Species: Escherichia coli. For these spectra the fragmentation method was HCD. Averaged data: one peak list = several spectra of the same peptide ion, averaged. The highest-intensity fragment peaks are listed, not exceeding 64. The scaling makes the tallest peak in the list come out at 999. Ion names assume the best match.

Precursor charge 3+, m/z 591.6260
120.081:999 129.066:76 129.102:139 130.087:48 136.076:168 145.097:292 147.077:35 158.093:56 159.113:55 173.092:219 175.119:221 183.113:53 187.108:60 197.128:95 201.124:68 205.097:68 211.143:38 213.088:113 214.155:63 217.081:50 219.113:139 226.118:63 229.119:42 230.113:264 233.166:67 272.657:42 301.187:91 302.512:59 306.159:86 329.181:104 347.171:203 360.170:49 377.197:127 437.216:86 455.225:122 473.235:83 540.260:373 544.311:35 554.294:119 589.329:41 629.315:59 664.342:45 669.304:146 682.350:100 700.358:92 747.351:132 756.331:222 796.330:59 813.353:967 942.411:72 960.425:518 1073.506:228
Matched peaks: {"y1": 175.119, "y2": 306.159, "y3": 377.197, "y4": 540.260, "y5": 669.304, "y6": 756.331, "y7": 813.353, "y8": 960.425, "y9": 1073.506, "b2": 173.092, "b3": 230.113, "b4": 329.181, "b6": 473.235, "b8": 700.358, "y1-NH3": 158.093, "y3-NH3": 360.170, "y7-NH3": 796.330, "y8-H2O": 942.411, "b6-H2O": 455.225, "b7-H2O": 554.294, "b8-H2O": 682.350, "a2": 145.097, "a4": 301.187, "AG internal": 129.066, "SV-CO internal": 159.113, "SV internal": 187.108, "FG internal": 205.097, "SE internal": 217.081, "F immonium": 120.081, "Y immonium": 136.076}
Candidates, best first:
1. TAGVGSVQLFGSEYAMR (confidence 99%)
Modifications: none; Monoisotopic mass: 1771.8563 Da; Share of listed intensity explained: 79%; Source protein: Multidrug resistance protein MdtF (mdtF, P37637); Location: 169-185; Protein's organism: Escherichia coli